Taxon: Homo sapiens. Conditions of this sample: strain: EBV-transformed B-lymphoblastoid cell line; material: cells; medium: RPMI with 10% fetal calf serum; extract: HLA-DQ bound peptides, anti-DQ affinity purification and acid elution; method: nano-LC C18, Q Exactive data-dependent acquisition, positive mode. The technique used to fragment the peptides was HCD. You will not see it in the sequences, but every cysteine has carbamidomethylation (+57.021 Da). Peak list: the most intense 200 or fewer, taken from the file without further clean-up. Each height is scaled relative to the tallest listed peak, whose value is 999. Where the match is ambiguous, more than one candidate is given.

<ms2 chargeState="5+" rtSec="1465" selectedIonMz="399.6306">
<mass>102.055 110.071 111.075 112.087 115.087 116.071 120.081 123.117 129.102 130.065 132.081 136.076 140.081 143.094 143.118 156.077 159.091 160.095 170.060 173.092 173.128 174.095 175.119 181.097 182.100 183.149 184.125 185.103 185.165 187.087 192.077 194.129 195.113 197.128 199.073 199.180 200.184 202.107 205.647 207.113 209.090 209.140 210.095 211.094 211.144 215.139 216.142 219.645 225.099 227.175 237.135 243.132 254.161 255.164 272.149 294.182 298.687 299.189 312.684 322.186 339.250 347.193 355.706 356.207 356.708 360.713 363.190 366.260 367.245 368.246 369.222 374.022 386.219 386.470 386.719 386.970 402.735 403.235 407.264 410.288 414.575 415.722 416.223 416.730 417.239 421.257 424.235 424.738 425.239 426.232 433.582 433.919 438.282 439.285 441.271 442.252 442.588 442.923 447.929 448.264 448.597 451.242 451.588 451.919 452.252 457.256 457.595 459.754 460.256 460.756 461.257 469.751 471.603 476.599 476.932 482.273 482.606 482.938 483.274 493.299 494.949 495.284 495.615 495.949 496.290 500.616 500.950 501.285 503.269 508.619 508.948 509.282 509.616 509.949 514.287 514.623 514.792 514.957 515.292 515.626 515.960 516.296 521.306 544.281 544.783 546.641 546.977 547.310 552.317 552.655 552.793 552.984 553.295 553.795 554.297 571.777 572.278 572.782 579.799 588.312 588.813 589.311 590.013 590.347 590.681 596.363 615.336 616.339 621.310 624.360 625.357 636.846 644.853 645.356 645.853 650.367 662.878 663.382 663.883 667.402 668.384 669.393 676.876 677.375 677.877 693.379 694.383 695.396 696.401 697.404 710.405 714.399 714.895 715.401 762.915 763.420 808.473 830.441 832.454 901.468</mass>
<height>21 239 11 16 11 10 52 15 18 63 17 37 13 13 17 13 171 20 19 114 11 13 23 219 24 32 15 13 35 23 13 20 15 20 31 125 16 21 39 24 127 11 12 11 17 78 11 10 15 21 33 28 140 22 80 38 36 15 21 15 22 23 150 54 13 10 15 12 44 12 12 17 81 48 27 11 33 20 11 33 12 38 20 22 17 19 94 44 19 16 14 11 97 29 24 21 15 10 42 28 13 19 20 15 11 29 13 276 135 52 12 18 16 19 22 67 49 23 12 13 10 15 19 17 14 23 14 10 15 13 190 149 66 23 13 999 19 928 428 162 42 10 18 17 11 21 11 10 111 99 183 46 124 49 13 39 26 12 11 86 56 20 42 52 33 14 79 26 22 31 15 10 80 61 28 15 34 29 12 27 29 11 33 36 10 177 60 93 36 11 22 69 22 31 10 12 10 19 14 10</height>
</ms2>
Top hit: EPLLPRIAWAHPRRGAPG, firm
Mods: none | Chemical formula: C91H144N30O21 | Precursor mass error: +2.2 ppm | Intensity explained: 66% | From protein: Phosphatidylinositol 4-kinase type 2-beta (PI4K2B, Q8TCG2) | Residues: 27-44 | Measured neutral mass: 1993.117 Da | Order not shown by the fragments: E1-P2, P12-R13, R14-A16, P17-G18
Annotation: 173.09 = y2, 457.26 = y5, 710.41 = y7, 355.71 = y7²⁺, 424.24 = y8²⁺, 459.75 = y9²⁺, 552.79 = y10²⁺, 588.31 = y11²⁺, 644.85 = y12²⁺, 482.27 = y13³⁺, 514.62 = y14³⁺, 552.32 = y15³⁺, 590.01 = y16³⁺, 693.38 = y7-NH3, 347.19 = y7-NH3²⁺, 830.44 = y8-NH3, 415.72 = y8-NH3²⁺, 901.47 = y9-NH3, 451.24 = y9-NH3²⁺, 544.28 = y10-NH3²⁺, 579.80 = y11-NH3²⁺, 762.92 = y14-NH3²⁺, 209.09 = b2-H2O, 102.06 = a1, 183.15 = PL-CO internal, 199.18 = LL-CO internal, 211.14 = PL internal, 227.18 = LL internal, 254.16 = PR internal, 367.25 = LPR internal, 438.28 = PRIA internal, 441.27 = RRGA internal, 624.36 = PRIAW internal, 695.40 = PRIAWA internal, 110.07 = imm(H), 112.09 = imm(R-NH3), 159.09 = imm(W), 111.08 = imm(H) 13C, 160.10 = imm(W) 13C, 174.10 = y2 13C, 200.18 = LL-CO internal 13C, 210.10 = b2-H2O 13C, 255.16 = PR internal 13C, 356.21 = y7²⁺ 13C, 356.71 = y7²⁺ 13C2, 368.25 = LPR internal 13C, 416.22 = y8-NH3²⁺ 13C, 424.74 = y8²⁺ 13C, 425.24 = y8²⁺ 13C2, 439.29 = PRIA internal 13C, 460.26 = y9²⁺ 13C, 460.76 = y9²⁺ 13C2, 461.26 = y9²⁺ 13C3, 482.61 = y13³⁺ 13C, 482.94 = y13³⁺ 13C2, 483.27 = y13³⁺ 13C3, 514.96 = y14³⁺ 13C, 515.29 = y14³⁺ 13C2, 515.63 = y14³⁺ 13C3, 544.78 = y10-NH3²⁺ 13C, 552.66 = y15³⁺ 13C, 552.98 = y15³⁺ 13C2, 553.30 = y10²⁺ 13C, 553.80 = y10²⁺ 13C2, 554.30 = y10²⁺ 13C3, 588.81 = y11²⁺ 13C, 589.31 = y11²⁺ 13C2, 590.35 = y16³⁺ 13C, 590.68 = y16³⁺ 13C2, 645.36 = y12²⁺ 13C, 645.85 = y12²⁺ 13C2, 694.38 = y7-NH3 13C, 696.40 = PRIAWA internal 13C, 697.40 = PRIAWA internal 13C2, 763.42 = y14-NH3²⁺ 13C